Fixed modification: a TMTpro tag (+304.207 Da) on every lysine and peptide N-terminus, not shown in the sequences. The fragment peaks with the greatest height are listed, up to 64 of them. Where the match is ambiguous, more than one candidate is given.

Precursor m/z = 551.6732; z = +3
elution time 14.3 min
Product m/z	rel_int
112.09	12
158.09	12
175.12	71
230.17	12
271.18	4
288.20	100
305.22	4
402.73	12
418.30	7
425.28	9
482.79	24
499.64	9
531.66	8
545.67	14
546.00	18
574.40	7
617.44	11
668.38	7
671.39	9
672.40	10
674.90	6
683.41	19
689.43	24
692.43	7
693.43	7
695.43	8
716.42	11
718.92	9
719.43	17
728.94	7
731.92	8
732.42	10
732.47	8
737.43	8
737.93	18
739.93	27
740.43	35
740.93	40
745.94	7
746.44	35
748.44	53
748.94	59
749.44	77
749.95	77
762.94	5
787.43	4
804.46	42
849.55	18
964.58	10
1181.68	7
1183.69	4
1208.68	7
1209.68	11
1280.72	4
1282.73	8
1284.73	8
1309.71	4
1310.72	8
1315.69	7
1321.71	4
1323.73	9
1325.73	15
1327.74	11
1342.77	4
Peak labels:
mz,ion
175.12,y_1
288.20,y_2
849.55,y_4
425.28,y_4²⁺
964.58,y_5
482.79,y_5²⁺
418.30,b_1
574.40,b_2
689.43,b_3
804.46,b_4
402.73,b_4²⁺
683.41,b_6²⁺
158.09,y_1-NH3
271.18,y_2-NH3
672.40,b_3-NH3
787.43,b_4-NH3
545.67,prec-H2O³⁺
546.00,prec-NH3³⁺
112.09,imm R-NH3
305.22,intact tag
Possible peptides:
1) LRDDKELR - 99%
Mass error: +6.7 ppm
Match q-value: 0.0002
Species: Mus musculus

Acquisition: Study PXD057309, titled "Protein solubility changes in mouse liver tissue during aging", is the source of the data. Species: Mus musculus. Conditions of this sample: run type: fraction series; material: liver; fraction: 40. The protease here was trypsin. Spectra were recorded on Orbitrap Exploris 480 using HCD fragmentation.